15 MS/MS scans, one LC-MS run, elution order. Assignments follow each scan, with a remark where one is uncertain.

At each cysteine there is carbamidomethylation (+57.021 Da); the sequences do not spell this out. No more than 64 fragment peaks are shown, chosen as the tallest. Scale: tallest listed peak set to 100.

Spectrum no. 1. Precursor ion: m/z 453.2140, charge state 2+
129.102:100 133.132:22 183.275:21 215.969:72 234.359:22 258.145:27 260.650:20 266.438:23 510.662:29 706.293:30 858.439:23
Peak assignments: 706.29 y6, 129.10 y1-H2O, 258.15 y2-H2O
Putative IDs:
1) KAADDEEK, probability 0.60

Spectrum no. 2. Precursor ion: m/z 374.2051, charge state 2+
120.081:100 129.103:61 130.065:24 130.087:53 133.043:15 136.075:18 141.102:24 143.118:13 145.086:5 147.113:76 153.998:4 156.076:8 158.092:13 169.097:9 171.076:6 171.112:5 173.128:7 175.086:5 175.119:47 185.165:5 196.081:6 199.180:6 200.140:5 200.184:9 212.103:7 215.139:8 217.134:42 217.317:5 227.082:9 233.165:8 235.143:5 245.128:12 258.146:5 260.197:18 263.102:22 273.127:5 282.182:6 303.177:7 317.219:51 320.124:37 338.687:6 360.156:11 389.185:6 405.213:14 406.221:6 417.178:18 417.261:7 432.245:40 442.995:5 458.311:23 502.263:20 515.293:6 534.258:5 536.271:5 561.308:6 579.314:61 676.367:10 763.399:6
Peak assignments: -
Putative IDs: none found

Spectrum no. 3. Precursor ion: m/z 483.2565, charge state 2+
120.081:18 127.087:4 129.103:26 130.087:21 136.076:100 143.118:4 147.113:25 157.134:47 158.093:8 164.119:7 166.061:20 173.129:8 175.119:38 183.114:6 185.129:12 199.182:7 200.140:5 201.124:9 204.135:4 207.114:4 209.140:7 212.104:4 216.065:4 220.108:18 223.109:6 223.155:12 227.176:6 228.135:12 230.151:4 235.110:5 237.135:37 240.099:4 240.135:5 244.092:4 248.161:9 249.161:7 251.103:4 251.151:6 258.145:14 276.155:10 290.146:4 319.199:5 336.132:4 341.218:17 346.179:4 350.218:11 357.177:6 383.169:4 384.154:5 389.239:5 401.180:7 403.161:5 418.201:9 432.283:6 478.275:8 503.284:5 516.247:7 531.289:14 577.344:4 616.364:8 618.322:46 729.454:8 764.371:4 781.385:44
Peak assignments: 175.12 y1, 418.20 y3, 531.29 y4, 618.32 y5, 235.11 b2, 158.09 y1-NH3, 401.18 y3-NH3, 207.11 a2, 357.18 int(IEN), 136.08 Imm-Y
Putative IDs:
1) AYISIENR, probability 0.75
Looks chimeric with: VHIINLEK/2 at m/z 483.29, with 147.11 y1, 237.14 b2, 276.16 y2, 350.22 b3, 389.24 y3, 503.28 y4, 577.34 b5, 616.36 y5, 729.45 y6

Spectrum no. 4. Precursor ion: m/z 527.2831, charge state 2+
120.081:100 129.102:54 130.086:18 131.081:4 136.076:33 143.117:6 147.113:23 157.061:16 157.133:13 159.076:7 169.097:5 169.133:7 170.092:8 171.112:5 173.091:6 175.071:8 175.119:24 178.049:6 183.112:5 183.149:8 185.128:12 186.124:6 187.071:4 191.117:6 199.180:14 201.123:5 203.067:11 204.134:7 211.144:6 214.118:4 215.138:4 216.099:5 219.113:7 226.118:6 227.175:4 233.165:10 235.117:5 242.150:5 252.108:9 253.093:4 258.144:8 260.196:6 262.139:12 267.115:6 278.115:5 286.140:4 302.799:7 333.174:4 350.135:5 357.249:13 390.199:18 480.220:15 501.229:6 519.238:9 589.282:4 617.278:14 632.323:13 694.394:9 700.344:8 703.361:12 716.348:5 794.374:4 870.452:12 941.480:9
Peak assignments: 147.11 y1, 260.20 y2, 186.12 b2, 794.37 b8, 129.10 y1-H2O, 130.09 y1-NH3, 258.14 y5-H2O²⁺, 169.10 b2-NH3, 120.08 Imm-F
Putative IDs:
1) KGSTFDTGIK, probability 0.50
Looks chimeric with: SDFALEGADK/2 at m/z 526.75, with 203.07 b2, 262.14 y2, 350.14 b3, 390.20 y4, 519.24 y5, 632.32 y6, 703.36 y7

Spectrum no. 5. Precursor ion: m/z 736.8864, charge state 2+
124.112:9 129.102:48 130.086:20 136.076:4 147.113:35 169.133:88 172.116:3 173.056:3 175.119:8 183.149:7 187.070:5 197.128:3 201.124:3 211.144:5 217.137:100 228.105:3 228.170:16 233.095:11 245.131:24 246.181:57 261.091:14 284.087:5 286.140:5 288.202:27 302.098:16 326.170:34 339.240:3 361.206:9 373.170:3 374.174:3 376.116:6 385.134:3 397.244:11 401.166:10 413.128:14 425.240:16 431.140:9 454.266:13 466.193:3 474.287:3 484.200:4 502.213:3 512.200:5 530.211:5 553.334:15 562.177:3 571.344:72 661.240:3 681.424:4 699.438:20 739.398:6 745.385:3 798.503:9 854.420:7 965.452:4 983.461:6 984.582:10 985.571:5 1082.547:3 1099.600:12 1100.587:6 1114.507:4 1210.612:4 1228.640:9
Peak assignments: -
Putative IDs: no confident match

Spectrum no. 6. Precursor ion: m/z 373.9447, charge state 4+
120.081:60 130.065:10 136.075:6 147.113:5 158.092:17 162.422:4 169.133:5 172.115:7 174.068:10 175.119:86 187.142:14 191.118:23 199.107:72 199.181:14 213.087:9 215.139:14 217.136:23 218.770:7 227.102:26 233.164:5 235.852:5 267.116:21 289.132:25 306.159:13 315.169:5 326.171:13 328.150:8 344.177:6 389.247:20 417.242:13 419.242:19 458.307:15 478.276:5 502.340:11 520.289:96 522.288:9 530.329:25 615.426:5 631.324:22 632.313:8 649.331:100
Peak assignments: -
Putative IDs: no confident match

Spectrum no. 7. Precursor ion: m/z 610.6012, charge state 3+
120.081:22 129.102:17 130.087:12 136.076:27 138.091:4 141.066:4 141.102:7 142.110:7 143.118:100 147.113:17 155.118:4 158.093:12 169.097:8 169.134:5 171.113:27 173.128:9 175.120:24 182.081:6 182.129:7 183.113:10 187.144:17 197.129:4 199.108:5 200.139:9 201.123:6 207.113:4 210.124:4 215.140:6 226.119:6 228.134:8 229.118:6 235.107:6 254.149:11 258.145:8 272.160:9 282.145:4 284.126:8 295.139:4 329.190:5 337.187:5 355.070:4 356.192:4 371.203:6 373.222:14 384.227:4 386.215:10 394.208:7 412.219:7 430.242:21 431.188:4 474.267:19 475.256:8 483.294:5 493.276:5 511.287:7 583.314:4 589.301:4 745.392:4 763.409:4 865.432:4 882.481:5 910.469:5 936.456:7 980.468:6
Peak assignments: -
Putative IDs: no reliable match

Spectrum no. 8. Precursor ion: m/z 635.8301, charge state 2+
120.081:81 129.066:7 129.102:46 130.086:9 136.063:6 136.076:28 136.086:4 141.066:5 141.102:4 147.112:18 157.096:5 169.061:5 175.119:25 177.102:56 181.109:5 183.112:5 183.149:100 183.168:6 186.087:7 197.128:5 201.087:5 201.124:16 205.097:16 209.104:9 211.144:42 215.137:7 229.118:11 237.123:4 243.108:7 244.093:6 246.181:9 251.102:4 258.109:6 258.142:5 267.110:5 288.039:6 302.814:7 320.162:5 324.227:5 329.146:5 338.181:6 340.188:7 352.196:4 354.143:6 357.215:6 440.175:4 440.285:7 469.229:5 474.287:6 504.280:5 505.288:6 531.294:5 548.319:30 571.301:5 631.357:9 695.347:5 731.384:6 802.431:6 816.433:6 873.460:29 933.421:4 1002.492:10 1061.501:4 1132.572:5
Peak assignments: -
Putative IDs: no confident match

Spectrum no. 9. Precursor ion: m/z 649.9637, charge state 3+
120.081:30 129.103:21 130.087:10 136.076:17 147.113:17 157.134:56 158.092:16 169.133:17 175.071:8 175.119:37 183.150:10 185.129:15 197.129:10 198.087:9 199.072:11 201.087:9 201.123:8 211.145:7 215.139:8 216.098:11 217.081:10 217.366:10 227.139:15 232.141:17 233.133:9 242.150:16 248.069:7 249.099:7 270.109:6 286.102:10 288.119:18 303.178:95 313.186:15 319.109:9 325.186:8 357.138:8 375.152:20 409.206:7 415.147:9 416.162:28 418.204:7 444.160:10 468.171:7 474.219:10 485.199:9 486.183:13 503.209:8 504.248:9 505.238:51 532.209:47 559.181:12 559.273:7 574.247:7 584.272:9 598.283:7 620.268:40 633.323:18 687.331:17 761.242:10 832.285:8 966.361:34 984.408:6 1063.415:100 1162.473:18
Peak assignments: -
Putative IDs: no peptide assigned

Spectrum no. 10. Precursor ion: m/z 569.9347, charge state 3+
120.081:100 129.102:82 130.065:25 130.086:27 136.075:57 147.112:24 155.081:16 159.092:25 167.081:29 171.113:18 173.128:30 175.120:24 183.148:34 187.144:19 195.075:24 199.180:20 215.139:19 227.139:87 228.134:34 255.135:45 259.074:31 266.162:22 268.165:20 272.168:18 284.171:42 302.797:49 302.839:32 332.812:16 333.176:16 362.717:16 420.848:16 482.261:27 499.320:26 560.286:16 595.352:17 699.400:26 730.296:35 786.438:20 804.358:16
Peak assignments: -
Putative IDs: no peptide assigned

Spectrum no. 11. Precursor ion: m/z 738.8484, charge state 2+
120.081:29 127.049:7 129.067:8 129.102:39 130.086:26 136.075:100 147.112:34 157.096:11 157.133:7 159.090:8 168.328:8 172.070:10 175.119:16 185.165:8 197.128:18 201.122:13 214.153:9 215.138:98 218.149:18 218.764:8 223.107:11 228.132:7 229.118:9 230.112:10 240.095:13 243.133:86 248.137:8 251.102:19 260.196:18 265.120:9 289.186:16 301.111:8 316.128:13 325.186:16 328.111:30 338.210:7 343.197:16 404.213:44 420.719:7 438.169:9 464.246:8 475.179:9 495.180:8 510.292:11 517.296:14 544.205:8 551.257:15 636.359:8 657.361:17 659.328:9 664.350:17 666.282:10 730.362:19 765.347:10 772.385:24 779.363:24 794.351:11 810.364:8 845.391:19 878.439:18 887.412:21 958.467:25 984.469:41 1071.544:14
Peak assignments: -
Putative IDs: no peptide assigned

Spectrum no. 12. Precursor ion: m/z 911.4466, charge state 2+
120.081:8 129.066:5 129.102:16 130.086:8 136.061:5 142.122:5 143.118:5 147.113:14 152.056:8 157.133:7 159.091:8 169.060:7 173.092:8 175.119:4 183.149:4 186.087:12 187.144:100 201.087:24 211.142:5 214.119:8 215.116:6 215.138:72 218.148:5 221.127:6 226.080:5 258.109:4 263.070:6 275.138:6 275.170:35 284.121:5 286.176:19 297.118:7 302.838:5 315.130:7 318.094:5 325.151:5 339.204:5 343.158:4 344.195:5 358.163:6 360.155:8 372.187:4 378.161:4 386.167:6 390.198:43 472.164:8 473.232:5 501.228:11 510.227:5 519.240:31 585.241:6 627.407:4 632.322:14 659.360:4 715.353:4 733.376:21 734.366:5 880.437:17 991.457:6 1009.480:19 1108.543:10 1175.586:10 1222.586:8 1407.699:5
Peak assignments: -
Putative IDs: no reliable match

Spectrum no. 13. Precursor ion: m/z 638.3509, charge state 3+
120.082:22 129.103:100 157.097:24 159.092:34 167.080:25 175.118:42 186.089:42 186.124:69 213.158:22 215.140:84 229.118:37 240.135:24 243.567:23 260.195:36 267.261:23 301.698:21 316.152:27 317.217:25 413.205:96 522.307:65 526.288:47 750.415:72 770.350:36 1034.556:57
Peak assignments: -
Putative IDs: no confident match

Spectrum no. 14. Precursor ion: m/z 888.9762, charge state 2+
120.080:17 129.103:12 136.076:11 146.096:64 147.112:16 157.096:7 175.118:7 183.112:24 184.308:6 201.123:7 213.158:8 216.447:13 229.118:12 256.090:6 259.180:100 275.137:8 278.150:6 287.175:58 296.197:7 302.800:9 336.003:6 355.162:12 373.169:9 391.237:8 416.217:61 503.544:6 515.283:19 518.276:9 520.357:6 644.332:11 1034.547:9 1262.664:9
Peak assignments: -
Putative IDs: unassigned

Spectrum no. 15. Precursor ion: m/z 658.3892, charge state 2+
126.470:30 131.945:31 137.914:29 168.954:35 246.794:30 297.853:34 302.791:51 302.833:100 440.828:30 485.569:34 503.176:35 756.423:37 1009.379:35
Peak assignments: -
Putative IDs: no reliable match

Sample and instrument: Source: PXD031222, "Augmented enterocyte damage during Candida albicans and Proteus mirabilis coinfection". Species in the dataset: Candida albicans and Proteus mirabilis HI4320. The study asks why coinfection of enterocytes with Candida albicans and Proteus mirabilis causes more host cell damage than either microbe alone. For proteomics, P. mirabilis was grown in plain cell culture medium (KBM) or in Candida-conditioned KBM (CCM) for 5 h. Bacterial pellets (proteome) and supernatants (secretome) were analysed to compare hemolysin HpmA abundance. Experimental condition: strain: HI4320; medium: KBM cell culture medium; treatment: none (unconditioned medium); time: 5 h. Digestion: trypsin. Mass spectrometer used: Q Exactive HF.